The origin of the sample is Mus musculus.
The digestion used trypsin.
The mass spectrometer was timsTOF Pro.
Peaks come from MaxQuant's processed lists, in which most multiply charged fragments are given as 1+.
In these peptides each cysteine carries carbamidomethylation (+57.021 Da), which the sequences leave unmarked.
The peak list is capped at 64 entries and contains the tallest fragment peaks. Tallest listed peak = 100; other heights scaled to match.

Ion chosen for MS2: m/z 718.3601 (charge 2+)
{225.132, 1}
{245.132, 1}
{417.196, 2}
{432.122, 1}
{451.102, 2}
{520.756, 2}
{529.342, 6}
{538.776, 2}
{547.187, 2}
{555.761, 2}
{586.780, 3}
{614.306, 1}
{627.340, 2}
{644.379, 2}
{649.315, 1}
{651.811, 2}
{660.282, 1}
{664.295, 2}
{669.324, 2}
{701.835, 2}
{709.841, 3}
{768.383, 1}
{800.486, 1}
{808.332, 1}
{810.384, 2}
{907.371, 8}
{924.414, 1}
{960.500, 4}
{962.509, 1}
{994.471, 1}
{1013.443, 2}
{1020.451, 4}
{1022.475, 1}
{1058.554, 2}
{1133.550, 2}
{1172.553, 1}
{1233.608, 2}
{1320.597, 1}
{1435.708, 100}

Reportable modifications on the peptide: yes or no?
Nope.

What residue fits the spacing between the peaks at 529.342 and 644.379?
That is a gap of 115.037, so it matches aspartate (D) (residue mass 115.027).

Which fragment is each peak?
529.34 y(4) | 586.78 y(9)-NH3²⁺ | 627.34 y(5)-NH3 | 644.38 y(5) | 709.84 p-NH3²⁺ | 800.49 y(6) | 907.37 b(7) | 960.50 y(7) | 1020.45 b(8) | 1133.55 b(9) | 1172.55 y(9)-NH3 | 1435.71 p

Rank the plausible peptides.
VFNDCRDIIQR
Certainty: 99%

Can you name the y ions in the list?
y4, y5, y6 and y7.

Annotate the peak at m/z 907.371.
For m/z 907.371, the assignment is b(7): the first 7 residues (VFNDCRD), charge 1+.

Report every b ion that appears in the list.
b7, b8 and b9.

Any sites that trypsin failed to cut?
The sequence shows 1: after R6.